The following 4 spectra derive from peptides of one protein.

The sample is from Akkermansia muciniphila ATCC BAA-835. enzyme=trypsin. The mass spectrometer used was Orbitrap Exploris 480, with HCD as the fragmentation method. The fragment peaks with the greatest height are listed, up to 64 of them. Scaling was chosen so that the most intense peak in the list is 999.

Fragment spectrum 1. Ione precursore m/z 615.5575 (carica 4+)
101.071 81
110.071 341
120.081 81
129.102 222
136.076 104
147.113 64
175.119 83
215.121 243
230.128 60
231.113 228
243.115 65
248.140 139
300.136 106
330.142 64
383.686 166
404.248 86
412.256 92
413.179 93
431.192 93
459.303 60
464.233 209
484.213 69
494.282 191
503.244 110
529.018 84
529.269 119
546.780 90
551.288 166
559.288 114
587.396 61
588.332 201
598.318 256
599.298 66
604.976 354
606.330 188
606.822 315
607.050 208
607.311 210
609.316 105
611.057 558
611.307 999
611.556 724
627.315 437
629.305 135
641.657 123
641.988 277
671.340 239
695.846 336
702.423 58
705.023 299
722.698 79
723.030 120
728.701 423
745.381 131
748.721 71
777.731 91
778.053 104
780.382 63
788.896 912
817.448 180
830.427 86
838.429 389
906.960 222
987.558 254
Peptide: QFATAQHVSVHGYNGRETLTSR 90%
Fragment annotation: parent-NH3^4+ at 611.307, y14^2+ at 788.896, parent-NH3^4+ M+1 at 611.556, parent-H2O^4+ at 611.057, y11^2+ at 627.315, y20^3+ at 728.701, y15^2+ at 838.429, y16^3+ at 604.976, imm H at 110.071, y12^2+ at 695.846, y19^3+ at 705.023, y18^3+ at 671.340, y16^2+ at 906.960, y12^3+ at 464.233, b7-H2O^2+ at 383.686, a2 at 248.140, b6-H2O at 629.305, y13^2+ at 745.381, y19^4+ M+1 at 529.269, y15^3+ at 559.288, imm Y at 136.076, b4-NH3 at 431.192, y21^3+ at 777.731, y20^4+ at 546.780, y19^4+ at 529.018, y1 at 175.119, imm F at 120.081, a1 at 101.071, b3-NH3 at 330.142, y14-NH3^2+ at 780.382

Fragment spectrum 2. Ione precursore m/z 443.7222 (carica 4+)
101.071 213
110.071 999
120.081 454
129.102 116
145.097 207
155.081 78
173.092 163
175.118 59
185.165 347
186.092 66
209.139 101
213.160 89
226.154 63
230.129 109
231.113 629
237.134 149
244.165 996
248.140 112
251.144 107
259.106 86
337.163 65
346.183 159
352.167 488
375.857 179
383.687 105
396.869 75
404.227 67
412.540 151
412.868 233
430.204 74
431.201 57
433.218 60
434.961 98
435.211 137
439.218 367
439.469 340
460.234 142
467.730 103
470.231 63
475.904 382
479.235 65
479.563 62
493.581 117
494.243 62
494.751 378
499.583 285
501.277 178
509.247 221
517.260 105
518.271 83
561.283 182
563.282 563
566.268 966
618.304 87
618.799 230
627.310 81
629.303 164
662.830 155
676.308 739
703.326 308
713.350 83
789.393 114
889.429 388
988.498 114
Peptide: QFATAQHVSVHGYNGR 99%
Fragment annotation: imm H at 110.071, y5 at 566.268, y10^2+ at 563.282, y6^2+ at 352.167, imm F at 120.081, y8 at 889.429, y13^3+ at 475.904, y9^2+ at 494.751, parent-H2O^4+ at 439.218, parent-NH3^4+ at 439.469, y6 at 703.326, y14^3+ at 499.583, y11-NH3^2+ at 618.799, y4 at 509.247, a1 at 101.071, int. AT-CO at 145.097, y10^3+ at 375.857, b6-H2O at 629.303, int. AT at 173.092, y3 at 346.183, y12^2+ at 662.830, int. HV at 237.134, y9 at 988.498, a2 at 248.140, b7-H2O^2+ at 383.687, int. HV-CO at 209.139, y11-H2O^2+ at 618.304, b2-NH3 at 259.106, y13^2+ at 713.350, y11^2+ at 627.310, int. AT-H2O at 155.081, b4-H2O at 430.204, int. AQH at 337.163, b8-H2O^2+ at 433.218, y1 at 175.118

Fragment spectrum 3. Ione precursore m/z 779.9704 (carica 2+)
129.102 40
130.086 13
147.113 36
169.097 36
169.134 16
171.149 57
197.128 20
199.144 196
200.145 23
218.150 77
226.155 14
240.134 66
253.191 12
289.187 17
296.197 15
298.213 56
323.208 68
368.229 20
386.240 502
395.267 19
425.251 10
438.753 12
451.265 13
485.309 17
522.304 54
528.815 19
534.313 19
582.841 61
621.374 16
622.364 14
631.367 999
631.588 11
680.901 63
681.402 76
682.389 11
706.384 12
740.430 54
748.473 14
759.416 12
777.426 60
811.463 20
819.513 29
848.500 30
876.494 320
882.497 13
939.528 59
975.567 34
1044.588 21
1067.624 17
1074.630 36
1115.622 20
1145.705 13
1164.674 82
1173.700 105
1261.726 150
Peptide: VVVPPKGAAPSAVPAAK 99%
Fragment annotation: y14^2+ at 631.367, y4 at 386.240, b2 at 199.144, y14 at 1261.726, b13 at 1173.700, y13 at 1164.674, y2 at 218.150, y15^2+ M+1 at 681.402, int. PPK at 323.208, int. AAP at 240.134, y15^2+ at 680.901, y13^2+ at 582.841, y11 at 939.528, a2 at 171.149, b3 at 298.213, y8 at 740.430, int. PPKGAA at 522.304, y1-H2O at 129.102, b12 at 1074.630, y1 at 147.113, int. AP at 169.097, b9 at 819.513, b2 M+1 at 200.145, y9 at 811.463, int. VP at 197.128, y4-H2O at 368.229, y12^2+ at 534.313, b12-H2O^2+ at 528.815, b4 at 395.267, y12 at 1067.624, y5 at 485.309, y3 at 289.187, int. VP-CO at 169.134, int. VVP at 296.197, int. PK at 226.155, y14-H2O^2+ at 622.364, b8 at 748.473, y10 at 882.497, int. PPKGA at 451.265, y1-NH3 at 130.086, a13 at 1145.705, int. PKGAA at 425.251

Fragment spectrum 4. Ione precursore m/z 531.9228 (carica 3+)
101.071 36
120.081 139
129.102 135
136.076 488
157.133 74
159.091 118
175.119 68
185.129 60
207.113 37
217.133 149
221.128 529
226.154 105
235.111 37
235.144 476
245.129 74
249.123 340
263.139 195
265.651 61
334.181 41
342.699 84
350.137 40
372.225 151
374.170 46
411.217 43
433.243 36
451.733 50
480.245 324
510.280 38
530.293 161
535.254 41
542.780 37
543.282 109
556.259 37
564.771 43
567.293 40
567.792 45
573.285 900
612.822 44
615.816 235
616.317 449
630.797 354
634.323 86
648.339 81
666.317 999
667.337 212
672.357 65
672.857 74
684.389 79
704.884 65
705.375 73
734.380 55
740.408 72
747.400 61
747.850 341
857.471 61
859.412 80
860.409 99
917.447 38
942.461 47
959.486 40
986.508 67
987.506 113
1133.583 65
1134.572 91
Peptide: VYADWGSMPANARR 90%
Fragment annotation: y12^2+ at 666.317, y10^2+ at 573.285, imm Y at 136.076, a2 at 235.144, y11^2+ at 630.797, y13^2+ at 747.850, y9^2+ at 480.245, b2 at 263.139, imm W at 159.091, y6^2+ at 342.699, y6 at 684.389, b2-H2O at 245.129, y1 at 175.119, y8^2+ at 451.733, y9-NH3 at 942.461, y10-NH3^2+ at 564.771, b3 at 334.181, int. YAD at 350.137, y9 at 959.486, int. PANAR at 510.280

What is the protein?
Uncharacterized protein (Amuc_1656, B2UM31).

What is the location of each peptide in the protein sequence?
QFATAQHVSVHGYNGR (52-67), QFATAQHVSVHGYNGRETLTSR (52-73), VYADWGSMPANARR (74-87), VVVPPKGAAPSAVPAAK (197-213).

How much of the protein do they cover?
The protein has 263 residues and they cover 53 of them (20%).